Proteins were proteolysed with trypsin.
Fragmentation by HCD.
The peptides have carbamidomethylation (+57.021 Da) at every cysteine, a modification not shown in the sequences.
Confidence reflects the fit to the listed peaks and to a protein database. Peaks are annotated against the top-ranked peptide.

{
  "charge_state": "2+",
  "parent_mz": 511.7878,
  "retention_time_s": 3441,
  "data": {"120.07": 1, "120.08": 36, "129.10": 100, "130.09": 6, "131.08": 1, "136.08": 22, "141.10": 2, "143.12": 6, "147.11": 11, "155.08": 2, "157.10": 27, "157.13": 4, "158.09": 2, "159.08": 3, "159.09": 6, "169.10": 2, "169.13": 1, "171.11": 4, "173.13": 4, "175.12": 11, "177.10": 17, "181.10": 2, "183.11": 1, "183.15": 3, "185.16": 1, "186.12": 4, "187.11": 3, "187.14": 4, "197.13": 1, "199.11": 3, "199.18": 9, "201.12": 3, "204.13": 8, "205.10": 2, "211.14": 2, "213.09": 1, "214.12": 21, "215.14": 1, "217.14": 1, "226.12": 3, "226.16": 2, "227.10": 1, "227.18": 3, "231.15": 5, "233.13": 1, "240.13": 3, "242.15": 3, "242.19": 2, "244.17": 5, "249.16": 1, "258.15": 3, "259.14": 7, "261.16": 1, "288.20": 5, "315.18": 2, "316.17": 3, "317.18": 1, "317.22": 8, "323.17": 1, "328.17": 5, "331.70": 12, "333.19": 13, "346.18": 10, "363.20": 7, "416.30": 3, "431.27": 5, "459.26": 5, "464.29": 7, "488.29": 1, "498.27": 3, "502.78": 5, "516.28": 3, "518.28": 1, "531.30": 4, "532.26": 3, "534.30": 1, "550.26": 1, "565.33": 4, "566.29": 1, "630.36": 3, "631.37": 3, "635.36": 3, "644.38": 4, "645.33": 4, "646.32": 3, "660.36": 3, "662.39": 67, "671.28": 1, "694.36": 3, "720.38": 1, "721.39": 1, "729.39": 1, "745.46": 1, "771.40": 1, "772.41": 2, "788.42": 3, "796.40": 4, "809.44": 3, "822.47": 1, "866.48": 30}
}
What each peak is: {"147.11": "y1 +K", "204.13": "y2 +G", "317.22": "y3 +L", "464.29": "y4 +F", "565.33": "y5 +T", "662.39": "y6 +P", "331.70": "y6(2+)", "866.48": "y8 +GF", "157.10": "b2 +GV", "214.12": "b3 +G", "130.09": "y1-NH3", "187.11": "y2-NH3", "644.38": "y6-H2O", "129.10": "a2", "186.12": "a3", "502.78": "prec-H2O(2+)", "143.12": "int(LG-CO)", "171.11": "int(LG)", "177.10": "int(GF-CO)", "181.10": "int(PT-H2O)", "199.11": "int(PT)", "205.10": "int(GF)", "261.16": "int(FL)", "328.17": "int(FPT-H2O)", "346.18": "int(FPT)", "459.26": "int(PTFL)", "516.28": "int(PTFLG)", "120.08": "immonium F"}
Top candidate: GVGFPTFLGK
Posterior probability: 50%
Alternative assignments: GVGFPTFIGK (50%)
I/L variants: identical fragment masses.